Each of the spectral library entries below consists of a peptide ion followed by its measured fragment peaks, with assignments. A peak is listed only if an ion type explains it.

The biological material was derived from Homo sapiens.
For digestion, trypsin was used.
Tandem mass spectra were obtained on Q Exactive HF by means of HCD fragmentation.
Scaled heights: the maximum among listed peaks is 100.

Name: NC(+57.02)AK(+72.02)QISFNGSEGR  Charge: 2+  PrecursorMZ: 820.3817
232.140 21 y2
275.081 95 b2
346.116 66 b3
546.237 40 b4
619.286 31 y6
766.343 21 y7
853.383 100 y8
966.463 71 y9
1077.497 25 y10-NH3
1094.521 35 y10
1095.519 40 y10 M+1
1294.635 34 y11
1365.659 33 y12
Probability correct: 90%

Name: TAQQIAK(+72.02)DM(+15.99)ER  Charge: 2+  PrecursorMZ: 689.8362
257.125 40 QQ internal
301.152 24 b3
412.180 14 b4-NH3
429.210 26 b4
451.193 16 y3
566.225 35 y4
594.792 27 y9-H2O++
766.344 37 y5
773.378 57 y6-CH4SO
837.379 100 y6
886.463 26 y7-CH4SO
950.461 41 y7
1014.520 25 y8-CH4SO
1078.513 27 y8
Probability correct: 90%